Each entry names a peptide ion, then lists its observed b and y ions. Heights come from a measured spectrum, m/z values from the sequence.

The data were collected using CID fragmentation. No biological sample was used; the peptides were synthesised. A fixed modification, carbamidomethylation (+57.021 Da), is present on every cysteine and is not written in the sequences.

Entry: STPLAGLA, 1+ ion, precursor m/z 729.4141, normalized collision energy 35
331.198, int 10 y4
399.224, int 31 b4
470.261, int 156 b5
527.282, int 83 b6
541.334, int 999 y6
640.366, int 708 b7

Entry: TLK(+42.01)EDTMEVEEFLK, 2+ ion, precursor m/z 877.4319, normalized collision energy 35
385.245, int 90 b3
407.265, int 50 y3
514.287, int 50 b4
536.308, int 90 y4
629.314, int 40 b5
665.350, int 190 y5
730.362, int 50 b6
747.837, int 10 b12^2
764.419, int 110 y6
770.366, int 999 y12^2
804.379, int 10 b13^2
826.908, int 20 y13^2
861.402, int 70 b7
893.461, int 180 y7
990.445, int 50 b8
1024.502, int 150 y8
1089.513, int 80 b9
1125.550, int 130 y9
1218.556, int 50 b10
1240.577, int 250 y10
1347.598, int 40 b11
1369.619, int 390 y11
1494.667, int 30 b12
1539.725, int 70 y12
1607.751, int 30 b13

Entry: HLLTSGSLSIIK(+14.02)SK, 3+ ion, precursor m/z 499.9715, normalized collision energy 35
182.621, int 10 b3^2
234.145, int 30 y2
245.173, int 20 y4^2
251.150, int 320 b2
301.715, int 60 y5^2
345.231, int 200 y6^2
348.687, int 30 b7^2
364.234, int 50 b3
376.255, int 130 y3
401.773, int 100 y7^2
405.229, int 30 b8^2
445.289, int 60 y8^2
448.745, int 150 b9^2
465.282, int 20 b4
473.800, int 70 y9^2
489.340, int 480 y4
517.316, int 60 y10^2
552.314, int 10 b5
561.830, int 20 b11^2
567.840, int 200 y11^2
602.424, int 250 y5
609.336, int 60 b6
624.382, int 999 y12^2
676.401, int 40 b13^2
680.924, int 440 y13^2
689.456, int 529 y6
696.367, int 280 b7
802.540, int 30 y7
809.452, int 90 b8
896.484, int 70 b9
946.593, int 20 y9
1009.568, int 20 b10
1033.625, int 30 y10
1122.652, int 20 b11

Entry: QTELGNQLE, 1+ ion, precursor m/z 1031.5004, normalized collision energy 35
389.203, int 74 y3
472.240, int 74 b4
503.246, int 185 y4
529.262, int 37 b5
560.267, int 259 y5
643.305, int 370 b6
673.352, int 999 y6
771.363, int 333 b7
802.394, int 481 y7
884.447, int 925 b8
903.442, int 37 y8

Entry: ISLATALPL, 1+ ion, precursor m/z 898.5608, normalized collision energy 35
314.207, int 20 b3
385.245, int 999 b4
413.276, int 20 y4
486.292, int 440 b5
514.324, int 230 y5
557.329, int 10 b6
585.361, int 190 y6
670.413, int 20 b7
698.445, int 100 y7
767.466, int 579 b8
785.477, int 350 y8

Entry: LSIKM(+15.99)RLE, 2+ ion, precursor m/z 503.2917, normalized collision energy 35
148.060, int 111 y1
201.123, int 111 b2
261.145, int 111 y2
314.207, int 111 b3
346.692, int 278 y5^2
373.223, int 222 b6^2
403.234, int 721 y6^2
417.246, int 278 y3
429.765, int 555 b7^2
442.302, int 166 b4
446.750, int 999 y7^2
564.281, int 666 y4
589.338, int 55 b5
692.376, int 611 y5
745.439, int 55 b6
805.460, int 166 y6
858.523, int 166 b7

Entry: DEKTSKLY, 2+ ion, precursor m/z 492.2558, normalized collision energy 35
182.081, int 442 y1
245.077, int 96 b2
281.129, int 19 b5^2
295.165, int 192 y2
370.221, int 442 y6^2
373.172, int 96 b3
401.719, int 557 b7^2
423.260, int 38 y3
434.742, int 999 y7^2
474.219, int 672 b4
510.292, int 135 y4
561.251, int 38 b5
611.340, int 346 y5
689.346, int 230 b6
739.435, int 211 y6
802.430, int 461 b7